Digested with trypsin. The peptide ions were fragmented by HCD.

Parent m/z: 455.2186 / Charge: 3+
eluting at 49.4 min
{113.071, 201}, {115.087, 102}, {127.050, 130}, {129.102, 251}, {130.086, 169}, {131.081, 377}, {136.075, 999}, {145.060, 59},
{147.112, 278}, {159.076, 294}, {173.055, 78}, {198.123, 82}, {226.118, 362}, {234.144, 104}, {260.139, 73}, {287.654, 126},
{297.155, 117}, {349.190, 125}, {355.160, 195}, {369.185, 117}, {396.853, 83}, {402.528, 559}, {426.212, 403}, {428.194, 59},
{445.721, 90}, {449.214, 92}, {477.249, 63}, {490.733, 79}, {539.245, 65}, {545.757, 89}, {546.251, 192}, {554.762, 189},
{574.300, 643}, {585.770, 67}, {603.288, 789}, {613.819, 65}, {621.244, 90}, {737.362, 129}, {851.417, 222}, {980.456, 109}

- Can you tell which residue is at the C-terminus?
  That is lysine (K).

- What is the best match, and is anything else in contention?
  GTPQEPRC[+57.0215]GFSK, almost certain, 99%

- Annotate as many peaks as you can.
  y1-18 129.102, y1-17 130.086, a2 131.081, y1 147.112, b2 159.076, int(PQ-28) 198.123, int(PQ) 226.118, y2 234.144, int(PQE) 355.160, y10^3 402.528, y7^2 426.212, prec-18^3 449.214, y8^2 490.733, y9-18^2 545.757, y9-17^2 546.251, y9^2 554.762, y10^2 603.288, y7 851.417, y8 980.456